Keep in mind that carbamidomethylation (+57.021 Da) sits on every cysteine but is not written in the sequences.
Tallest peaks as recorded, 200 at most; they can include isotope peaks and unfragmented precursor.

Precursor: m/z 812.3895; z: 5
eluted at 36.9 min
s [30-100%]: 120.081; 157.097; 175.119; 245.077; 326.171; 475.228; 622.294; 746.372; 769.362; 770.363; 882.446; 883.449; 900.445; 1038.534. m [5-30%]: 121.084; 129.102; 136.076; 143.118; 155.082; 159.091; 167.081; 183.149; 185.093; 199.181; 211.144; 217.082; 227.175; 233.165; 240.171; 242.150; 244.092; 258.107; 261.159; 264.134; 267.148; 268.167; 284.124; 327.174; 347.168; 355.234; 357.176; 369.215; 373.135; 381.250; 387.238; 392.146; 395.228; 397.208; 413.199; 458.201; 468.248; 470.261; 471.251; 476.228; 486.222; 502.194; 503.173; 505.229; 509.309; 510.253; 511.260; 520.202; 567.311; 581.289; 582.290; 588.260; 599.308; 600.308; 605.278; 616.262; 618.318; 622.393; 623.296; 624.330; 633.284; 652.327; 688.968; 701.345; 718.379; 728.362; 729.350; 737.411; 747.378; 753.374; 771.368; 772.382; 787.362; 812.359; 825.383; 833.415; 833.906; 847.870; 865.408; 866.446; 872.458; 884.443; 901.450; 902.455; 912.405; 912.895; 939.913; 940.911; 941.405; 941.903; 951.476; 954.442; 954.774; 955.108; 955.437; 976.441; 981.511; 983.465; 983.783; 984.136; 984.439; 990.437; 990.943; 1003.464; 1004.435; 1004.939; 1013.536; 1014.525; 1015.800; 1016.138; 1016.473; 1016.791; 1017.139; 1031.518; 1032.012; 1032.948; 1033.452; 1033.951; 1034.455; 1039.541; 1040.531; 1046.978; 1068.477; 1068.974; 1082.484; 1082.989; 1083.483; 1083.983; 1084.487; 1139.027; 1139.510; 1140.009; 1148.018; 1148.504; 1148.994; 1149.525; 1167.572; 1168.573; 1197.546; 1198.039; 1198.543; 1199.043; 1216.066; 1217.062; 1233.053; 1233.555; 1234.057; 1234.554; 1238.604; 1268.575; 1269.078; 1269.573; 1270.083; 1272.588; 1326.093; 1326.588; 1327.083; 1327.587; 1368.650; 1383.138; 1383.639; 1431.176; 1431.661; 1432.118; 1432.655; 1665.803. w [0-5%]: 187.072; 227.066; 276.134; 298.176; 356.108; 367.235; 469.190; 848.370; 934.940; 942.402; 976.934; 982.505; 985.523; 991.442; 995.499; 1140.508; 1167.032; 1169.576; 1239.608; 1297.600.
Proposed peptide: LLQDEFPGIPSPLDAAVECHRGECQAEGVLFFQGDR 99%
Modified residues: only the fixed ones | Molecular formula: C177H269N49O57S2 | Monoisotopic mass: 4056.9098 Da | Precursor mass error: +0.3 ppm | Explained intensity: 69% | Protein match: Hemopexin (HPX, P02790) | Protein positions: 131-166 | Taxon: Homo sapiens | Precursor neutral mass: 4056.911 Da | Order not fixed by the main ion series: P7-G8, P12-L13, R21-Q25, G34-D35
Assigned peaks: 175.119 (y1); 347.168 (y3); 475.228 (y4); 622.294 (y5); 769.362 (y6); 882.446 (y7); 981.511 (y8); 1038.534 (y9); 1167.572 (y10); 1238.604 (y11); 934.940 (y16(2+)); 1003.464 (y17(2+)); 1083.483 (y18(2+)); 1148.018 (y19(2+)); 1197.546 (y20(2+)); 1233.053 (y21(2+)); 1268.575 (y22(2+)); 1326.093 (y23(2+)); 1431.176 (y25(2+)); 954.442 (y25(3+)); 983.465 (y26(3+)); 1015.800 (y27(3+)); 227.175 (b2); 355.234 (b3); 470.261 (b4); 599.308 (b5); 746.372 (b6); 900.445 (b8); 1013.536 (b9); 458.201 (y4-NH3); 865.408 (y7-NH3); 847.870 (y15-H2O(2+)); 581.289 (b5-H2O); 728.362 (b6-H2O); 729.350 (b6-NH3); 199.181 (a2); 718.379 (a6); 129.102 (GV-CO internal); 155.082 (PG internal); 157.097 (GV internal); 167.081 (PS-H2O internal); 183.149 (IP-CO internal); 185.093 (PS internal); 187.072 (DA internal); 211.144 (IP internal); 217.082 (DE-CO internal); 227.066 (DE-H2O internal); 233.165 (LF-CO internal); 242.150 (LQ internal); 244.092 (QD internal); 245.077 (DE internal); 258.107 (DAA internal); 261.159 (LF internal); 268.167 (PGI internal); 276.134 (FQ internal); 298.176 (IPS internal); 326.171 (PLD internal); 357.176 (LQD internal); 373.135 (QDE internal); 392.146 (DEF internal); 395.228 (IPSP internal); 397.208 (PLDA internal); 468.248 (PLDAA internal); 486.222 (LQDE internal); 510.253 (PSPLD internal); 520.202 (QDEF internal); 567.311 (PLDAAV internal); 120.081 (imm(F)); 121.084 (imm(F) 13C); 327.174 (PLD internal 13C); 476.228 (y4 13C); 511.260 (PSPLD internal 13C); 582.290 (b5-H2O 13C); 600.308 (b5 13C); 623.296 (y5 13C); 747.378 (b6 13C); 770.363 (y6 13C); 771.368 (y6 13C2); 848.370 (y15-H2O(2+) 13C); 883.449 (y7 13C); 901.450 (b8 13C); 902.455 (b8 13C2); 954.774 (y25(3+) 13C); 955.108 (y25(3+) 13C2); 955.437 (y25(3+) 13C3); 982.505 (y8 13C); 1016.138 (y27(3+) 13C); 1016.473 (y27(3+) 13C2); 1039.541 (y9 13C); 1083.983 (y18(2+) 13C); 1084.487 (y18(2+) 13C2); 1168.573 (y10 13C); 1169.576 (y10 13C2); 1198.039 (y20(2+) 13C); 1198.543 (y20(2+) 13C2); 1199.043 (y20(2+) 13C3); 1233.555 (y21(2+) 13C); 1234.057 (y21(2+) 13C2); 1234.554 (y21(2+) 13C3); 1239.608 (y11 13C); 1269.078 (y22(2+) 13C); 1269.573 (y22(2+) 13C2); 1270.083 (y22(2+) 13C3); 1326.588 (y23(2+) 13C); 1327.083 (y23(2+) 13C2); 1327.587 (y23(2+) 13C3)

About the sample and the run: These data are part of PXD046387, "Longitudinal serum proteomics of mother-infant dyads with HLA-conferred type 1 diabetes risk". Origin (species): Homo sapiens. Conditions of this sample: material: serum; clinical group: HLA-conferred type 1 diabetes risk; time: time of delivery. For digestion, trypsin was used. Instrument and fragmentation method: Q Exactive HF, HCD.